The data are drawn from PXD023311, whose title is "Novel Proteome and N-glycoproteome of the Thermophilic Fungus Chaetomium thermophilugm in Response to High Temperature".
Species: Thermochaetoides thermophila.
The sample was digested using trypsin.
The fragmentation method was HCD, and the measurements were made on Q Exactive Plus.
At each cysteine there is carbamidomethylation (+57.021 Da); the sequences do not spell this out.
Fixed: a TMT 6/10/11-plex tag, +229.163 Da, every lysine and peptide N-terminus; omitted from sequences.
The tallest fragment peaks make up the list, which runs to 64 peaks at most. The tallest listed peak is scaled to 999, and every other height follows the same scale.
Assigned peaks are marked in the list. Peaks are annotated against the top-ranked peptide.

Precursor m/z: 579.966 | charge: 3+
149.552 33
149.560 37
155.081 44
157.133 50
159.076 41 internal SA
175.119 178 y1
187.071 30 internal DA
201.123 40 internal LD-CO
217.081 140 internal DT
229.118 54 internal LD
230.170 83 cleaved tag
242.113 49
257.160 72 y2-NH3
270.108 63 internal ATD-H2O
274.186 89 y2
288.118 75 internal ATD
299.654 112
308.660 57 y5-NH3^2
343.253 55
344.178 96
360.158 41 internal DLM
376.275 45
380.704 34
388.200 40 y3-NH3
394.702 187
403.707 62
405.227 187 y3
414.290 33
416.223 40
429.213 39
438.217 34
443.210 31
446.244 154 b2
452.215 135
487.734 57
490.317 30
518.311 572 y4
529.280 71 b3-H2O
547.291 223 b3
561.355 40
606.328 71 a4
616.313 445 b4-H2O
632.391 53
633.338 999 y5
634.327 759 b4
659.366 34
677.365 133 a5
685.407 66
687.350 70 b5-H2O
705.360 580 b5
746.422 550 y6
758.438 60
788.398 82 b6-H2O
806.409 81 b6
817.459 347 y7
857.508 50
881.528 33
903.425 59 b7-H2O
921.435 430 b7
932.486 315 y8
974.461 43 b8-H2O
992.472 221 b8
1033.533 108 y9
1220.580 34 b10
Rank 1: TDTSATDALDLMVR
Certainty: almost certain, 99%
Monoisotopic mass: 1736.8818 Da
Backbone bonds with an ion: 12 of 13
Observed mass: 1736.876 Da